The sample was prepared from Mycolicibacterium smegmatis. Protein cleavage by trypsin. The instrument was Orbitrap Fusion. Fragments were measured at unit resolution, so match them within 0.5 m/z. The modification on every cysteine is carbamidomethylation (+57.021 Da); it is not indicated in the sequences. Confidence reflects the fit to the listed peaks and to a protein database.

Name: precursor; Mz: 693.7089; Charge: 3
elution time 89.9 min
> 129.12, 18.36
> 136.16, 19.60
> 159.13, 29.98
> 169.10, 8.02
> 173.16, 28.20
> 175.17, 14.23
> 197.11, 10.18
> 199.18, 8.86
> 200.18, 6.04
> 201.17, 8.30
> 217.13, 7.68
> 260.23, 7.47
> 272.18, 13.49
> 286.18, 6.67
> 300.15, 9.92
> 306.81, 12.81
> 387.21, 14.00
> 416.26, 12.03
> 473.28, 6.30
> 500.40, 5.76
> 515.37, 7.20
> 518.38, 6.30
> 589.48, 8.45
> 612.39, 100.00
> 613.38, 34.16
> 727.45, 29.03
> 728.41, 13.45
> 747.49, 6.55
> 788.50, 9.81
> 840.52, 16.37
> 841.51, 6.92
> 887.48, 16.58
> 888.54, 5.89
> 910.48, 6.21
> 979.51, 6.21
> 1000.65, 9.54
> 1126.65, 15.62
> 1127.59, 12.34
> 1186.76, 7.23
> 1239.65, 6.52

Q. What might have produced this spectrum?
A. KFELATGYSELIDPVIQR - confident

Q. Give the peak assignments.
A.
y1	175.17
y3	416.26
y4	515.37
y5	612.39
y5^2+	306.81
y6	727.45
y7	840.52
b4	518.38
b5	589.48
b7	747.49
b8	910.48
b10	1126.65
b11	1239.65
y2-17	286.18
b3-18	387.21
b4-18	500.40
b9-18	979.51
immonium Y	136.16
y5 isotope	613.38
y6 isotope	728.41
y7 isotope	841.51
b10 isotope	1127.59

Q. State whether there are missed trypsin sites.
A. 1 (after K1).